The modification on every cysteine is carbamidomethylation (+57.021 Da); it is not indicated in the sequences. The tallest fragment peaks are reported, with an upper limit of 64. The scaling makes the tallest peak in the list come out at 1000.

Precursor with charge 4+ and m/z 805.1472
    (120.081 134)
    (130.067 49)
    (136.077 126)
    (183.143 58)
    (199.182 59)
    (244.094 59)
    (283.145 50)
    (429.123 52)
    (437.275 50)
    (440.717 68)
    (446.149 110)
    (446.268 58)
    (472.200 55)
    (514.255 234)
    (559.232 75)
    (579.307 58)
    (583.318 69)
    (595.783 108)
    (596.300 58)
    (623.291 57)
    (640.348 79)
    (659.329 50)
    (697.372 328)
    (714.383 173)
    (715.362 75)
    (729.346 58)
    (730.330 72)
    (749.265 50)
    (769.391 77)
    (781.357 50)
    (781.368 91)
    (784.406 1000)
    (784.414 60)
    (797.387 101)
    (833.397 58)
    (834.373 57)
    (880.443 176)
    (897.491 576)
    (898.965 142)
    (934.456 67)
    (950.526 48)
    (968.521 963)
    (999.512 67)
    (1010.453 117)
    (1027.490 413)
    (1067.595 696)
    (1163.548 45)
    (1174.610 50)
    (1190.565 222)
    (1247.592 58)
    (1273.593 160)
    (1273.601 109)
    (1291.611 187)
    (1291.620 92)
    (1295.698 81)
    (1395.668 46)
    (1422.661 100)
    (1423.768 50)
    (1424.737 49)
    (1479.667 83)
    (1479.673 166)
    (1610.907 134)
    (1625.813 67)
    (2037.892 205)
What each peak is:
120.081 → immonium F
136.077 → immonium Y
244.094 → int. DQ
440.717 → b8++
446.149 → int. SDQD
446.268 → y4
472.200 → int. DQDI
514.255 → b9++
595.783 → b10++
640.348 → y6
697.372 → y7
781.357 → b7
784.406 → y8
880.443 → b8
897.491 → y9
950.526 → y10-H2O
968.521 → y10
1010.453 → b9-NH3
1027.490 → b9
1067.595 → y11
1190.565 → b10
1273.593 → b11-H2O
1291.611 → b11
1295.698 → y13
1422.661 → b12
1423.768 → y14
1479.667 → b13
1625.813 → y16
2037.892 → b18
Possible peptides: {"GSDHLRDVFYTMGLSDQDIVALSGGHTLGR": 0.99}
Modifications: none
Monoisotopic mass: 3216.5622 Da
Precursor mass error: -0.8 ppm
Bonds covered: 18 of 29
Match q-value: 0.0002
From protein: L-ascorbate peroxidase (E5676_scaffold968G00160, A0A5A7T916)
Neutral mass: 3216.560 Da
Residues whose order the peaks leave open: G1-D7, S15-D16, G25-H26, T27-R30

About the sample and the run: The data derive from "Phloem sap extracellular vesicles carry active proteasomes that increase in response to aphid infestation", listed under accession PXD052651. The sample was sourced from Cucumis melo var. momordica. Phloem sap EVs purified, processed by automated SP3 on carboxylate magnetic beads, trypsin digested; nanoLC C18 60 min gradient on TripleTOF 6600plus, data-dependent acquisition. Conditions of this sample: material: phloem sap extracellular vesicles. Digest: trypsin. The data come from TripleTOF 5600.